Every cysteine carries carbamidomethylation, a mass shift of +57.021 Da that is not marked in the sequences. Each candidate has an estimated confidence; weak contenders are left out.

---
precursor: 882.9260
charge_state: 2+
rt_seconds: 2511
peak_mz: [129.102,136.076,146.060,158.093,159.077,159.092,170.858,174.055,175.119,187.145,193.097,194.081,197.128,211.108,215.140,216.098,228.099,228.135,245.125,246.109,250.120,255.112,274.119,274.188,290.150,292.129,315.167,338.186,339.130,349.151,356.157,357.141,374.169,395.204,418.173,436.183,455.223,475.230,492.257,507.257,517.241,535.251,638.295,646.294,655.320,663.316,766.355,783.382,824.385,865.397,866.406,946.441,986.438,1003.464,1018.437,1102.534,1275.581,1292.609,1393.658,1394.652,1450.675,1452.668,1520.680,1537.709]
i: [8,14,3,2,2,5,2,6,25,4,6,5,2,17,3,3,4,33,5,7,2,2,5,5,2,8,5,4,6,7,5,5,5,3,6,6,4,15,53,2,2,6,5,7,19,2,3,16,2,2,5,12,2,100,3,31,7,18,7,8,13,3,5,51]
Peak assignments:
175.119: y1 +R
338.186: y2 +Y
395.204: y3 +G
492.257: y4 +P
655.320: y5 +Y
783.382: y6 +Q
946.441: y7 +Y
1003.464: y8 +G
1102.534: y9 +V
1292.609: y10 +W(+3.99)
1393.658: y11 +T
1450.675: y12 +G
1537.709: y13 +S
228.135: b2 +VQ
315.167: b3 +S
663.316: b6 +GTW(+3.99)
158.093: y1-NH3
475.230: y4-NH3
638.295: y5-NH3
766.355: y6-NH3
986.438: y8-NH3
1275.581: y10-NH3
1520.680: y13-NH3
824.385: y14-H2O^2
211.108: b2-NH3
455.223: b5-H2O
159.077: int(GT)
216.098: int(QS)
228.099: int(SGT-H2O)
246.109: int(SGT)
274.119: int(TW(+3.99)-H2O)
290.150: int(W(+3.99)V)
292.129: int(TW(+3.99))
349.151: int(GTW(+3.99))
374.169: int(QSGT)
436.183: int(SGTW(+3.99))
136.076: imm. Y
159.092: imm. W
1394.652: y11 iso1
Peptide call: VQSGTW(+3.99)VGYQYPGYR - 90%
PTMs: oxidation to kynurenine on W6
Elemental formula: C81H113N21O24
Monoisotopic mass: 1763.8267 Da
Mass error: +6.1 ppm
Intensity explained: 84%
Bond coverage: 13 of 14
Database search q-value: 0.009
Neutral mass: 1763.837 Da

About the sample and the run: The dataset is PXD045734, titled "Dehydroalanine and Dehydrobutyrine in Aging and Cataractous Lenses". The sample under study is from Homo sapiens. Conditions of this sample: material: lens fiber cells; extract: urea-insoluble fraction; lens region: inner nucleus. Enzyme used for proteolysis: trypsin. The instrument was Q Exactive, and the fragmentation method was HCD.